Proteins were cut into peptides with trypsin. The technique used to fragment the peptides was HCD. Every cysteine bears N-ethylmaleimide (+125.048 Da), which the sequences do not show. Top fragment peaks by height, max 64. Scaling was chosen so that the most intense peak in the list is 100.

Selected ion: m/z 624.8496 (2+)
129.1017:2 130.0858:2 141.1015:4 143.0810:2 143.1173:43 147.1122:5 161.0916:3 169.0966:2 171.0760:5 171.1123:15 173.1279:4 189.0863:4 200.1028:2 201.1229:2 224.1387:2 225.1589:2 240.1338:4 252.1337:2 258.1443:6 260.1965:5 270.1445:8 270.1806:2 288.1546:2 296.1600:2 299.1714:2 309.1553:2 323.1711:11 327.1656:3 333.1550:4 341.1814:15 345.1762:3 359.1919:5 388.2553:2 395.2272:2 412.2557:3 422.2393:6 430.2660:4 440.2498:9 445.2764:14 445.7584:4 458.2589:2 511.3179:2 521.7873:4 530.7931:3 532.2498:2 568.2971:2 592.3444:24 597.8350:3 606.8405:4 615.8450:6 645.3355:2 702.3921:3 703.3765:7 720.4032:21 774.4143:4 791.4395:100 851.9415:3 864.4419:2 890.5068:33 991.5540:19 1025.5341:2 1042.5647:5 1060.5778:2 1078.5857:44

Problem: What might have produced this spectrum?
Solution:
  GISTVAQFGQLK: 99%

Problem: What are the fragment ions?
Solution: y1 147.11, y2 260.20, y3 388.26, y4 445.28, y5 592.34, y6 720.40, y7 791.44, y8 890.51, y8 2+ 445.76, y9 991.55, y10 1078.59, b2 171.11, b3 258.14, b4 359.19, b5 458.26, y1-H2O 129.10, y1-NH3 130.09, y6-NH3 703.38, y7-NH3 774.41, y10-H2O 1060.58, y10-H2O 2+ 530.79, b3-H2O 240.13, b4-H2O 341.18, b5-H2O 440.25, a2 143.12, a5 430.27, parent-H2O 2+ 615.85, internal ST-CO 161.09, internal ST-H2O 171.08, internal IS-CO 173.13, internal ST 189.09, internal AQ 200.10, internal IS 201.12, internal STV-H2O 270.14, internal STV 288.15, internal VAQ 299.17, internal QFG 333.16

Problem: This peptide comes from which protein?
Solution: Translocation protein SEC63 (Rt10032_c05g2372, A0A511KEF9, Rhodotorula toruloides), residues 398 to 409 (shared; other genes: 2).